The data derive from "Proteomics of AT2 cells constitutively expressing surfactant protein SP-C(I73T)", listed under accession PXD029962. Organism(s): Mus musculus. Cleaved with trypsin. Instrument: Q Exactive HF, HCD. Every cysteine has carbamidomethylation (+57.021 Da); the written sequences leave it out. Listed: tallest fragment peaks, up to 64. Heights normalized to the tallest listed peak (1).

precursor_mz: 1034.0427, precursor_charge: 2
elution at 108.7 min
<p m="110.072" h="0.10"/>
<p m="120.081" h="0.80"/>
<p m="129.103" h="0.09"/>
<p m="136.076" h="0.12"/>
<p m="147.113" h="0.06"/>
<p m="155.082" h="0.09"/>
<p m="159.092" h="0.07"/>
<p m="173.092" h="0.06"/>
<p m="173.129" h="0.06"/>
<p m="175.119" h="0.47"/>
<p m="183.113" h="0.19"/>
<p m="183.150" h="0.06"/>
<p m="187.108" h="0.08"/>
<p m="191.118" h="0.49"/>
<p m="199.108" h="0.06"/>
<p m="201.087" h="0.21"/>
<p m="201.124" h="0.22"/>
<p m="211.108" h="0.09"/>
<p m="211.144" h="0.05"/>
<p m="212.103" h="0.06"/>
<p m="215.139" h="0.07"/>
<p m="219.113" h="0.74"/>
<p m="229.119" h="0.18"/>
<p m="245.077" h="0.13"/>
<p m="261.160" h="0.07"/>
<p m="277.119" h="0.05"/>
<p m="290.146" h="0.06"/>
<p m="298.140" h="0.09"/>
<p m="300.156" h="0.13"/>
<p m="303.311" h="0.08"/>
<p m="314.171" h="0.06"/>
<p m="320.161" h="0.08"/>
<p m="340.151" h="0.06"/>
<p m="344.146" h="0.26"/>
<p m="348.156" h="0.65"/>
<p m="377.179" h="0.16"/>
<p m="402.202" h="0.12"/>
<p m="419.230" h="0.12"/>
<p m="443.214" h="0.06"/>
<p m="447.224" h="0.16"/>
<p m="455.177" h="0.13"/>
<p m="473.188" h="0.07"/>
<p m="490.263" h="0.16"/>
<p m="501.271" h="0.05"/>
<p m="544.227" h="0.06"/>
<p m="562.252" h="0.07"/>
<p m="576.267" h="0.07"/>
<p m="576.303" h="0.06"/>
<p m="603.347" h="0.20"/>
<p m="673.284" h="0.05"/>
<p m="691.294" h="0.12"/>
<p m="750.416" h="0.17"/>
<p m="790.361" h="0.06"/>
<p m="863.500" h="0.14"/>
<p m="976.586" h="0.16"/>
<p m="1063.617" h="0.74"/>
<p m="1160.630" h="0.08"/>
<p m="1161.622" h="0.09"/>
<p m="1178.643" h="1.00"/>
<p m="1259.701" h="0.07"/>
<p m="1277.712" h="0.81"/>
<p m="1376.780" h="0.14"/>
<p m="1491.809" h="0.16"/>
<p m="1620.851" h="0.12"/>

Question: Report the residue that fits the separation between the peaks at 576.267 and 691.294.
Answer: Gap 115.027: aspartate (D), residue mass 115.027.

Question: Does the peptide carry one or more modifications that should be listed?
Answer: Yes, the peptide carries deamidation on N9.

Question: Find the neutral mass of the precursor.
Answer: It is 2066.071 Da, since (m/z − 1.00728) × 2 gives that value.

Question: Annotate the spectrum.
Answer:
175.12,y1
290.15,y2
377.18,y3
490.26,y4
603.35,y5
750.42,y6
863.50,y7
976.59,y8
1063.62,y9
1178.64,y10
1277.71,y11
1376.78,y12
1491.81,y13
1620.85,y14
219.11,b2
348.16,b3
447.22,b4
576.27,b5
691.29,b6
790.36,b7
1160.63,y10-18
1161.62,y10-17
1259.70,y11-18
673.28,b6-18
191.12,a2
320.16,a3
419.23,a4
173.09,int. AE-28
173.13,int. SI-28
183.11,int. SI-18
201.09,int. AE
201.12,int. SI
211.11,int. EV-18
229.12,int. EV
245.08,int. ED
261.16,int. LF
300.16,int. AEV
314.17,int. DVV
344.15,int. VED
443.21,int. VEDV
473.19,int. EVED
120.08,immonium F

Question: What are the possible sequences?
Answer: FAEVEDVVN(deam)SILFLLSDR, very strong, 99%